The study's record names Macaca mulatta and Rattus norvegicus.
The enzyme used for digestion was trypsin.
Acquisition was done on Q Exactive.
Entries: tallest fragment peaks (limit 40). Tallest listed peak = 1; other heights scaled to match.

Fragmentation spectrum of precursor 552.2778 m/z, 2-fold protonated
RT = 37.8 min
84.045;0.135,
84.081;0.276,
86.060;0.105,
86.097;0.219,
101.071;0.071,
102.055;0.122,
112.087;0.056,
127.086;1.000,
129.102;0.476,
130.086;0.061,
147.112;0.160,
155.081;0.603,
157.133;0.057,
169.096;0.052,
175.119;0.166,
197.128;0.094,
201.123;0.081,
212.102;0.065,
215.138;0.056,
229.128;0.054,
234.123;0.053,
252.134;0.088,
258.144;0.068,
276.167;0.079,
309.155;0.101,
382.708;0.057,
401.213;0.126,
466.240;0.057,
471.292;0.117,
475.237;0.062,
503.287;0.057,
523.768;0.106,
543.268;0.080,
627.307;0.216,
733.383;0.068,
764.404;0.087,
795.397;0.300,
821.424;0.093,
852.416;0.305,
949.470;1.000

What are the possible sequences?
GPPGPAPEPER (99%)

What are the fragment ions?
mz,ion
175.119,y1
401.213,y3
627.307,y5
795.397,y7
852.416,y8
949.470,y9
475.237,y9++
523.768,y10++
155.081,b2
252.134,b3
309.155,b4
234.123,b3-H2O
127.086,a2
543.268,parent-H2O++
169.096,PA internal
84.045,E-H2O immonium
102.055,E immonium
112.087,R-NH3 immonium

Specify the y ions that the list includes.
y1, y3, y5, y7, y8, y9 and y10.

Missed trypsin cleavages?
The peptide contains none.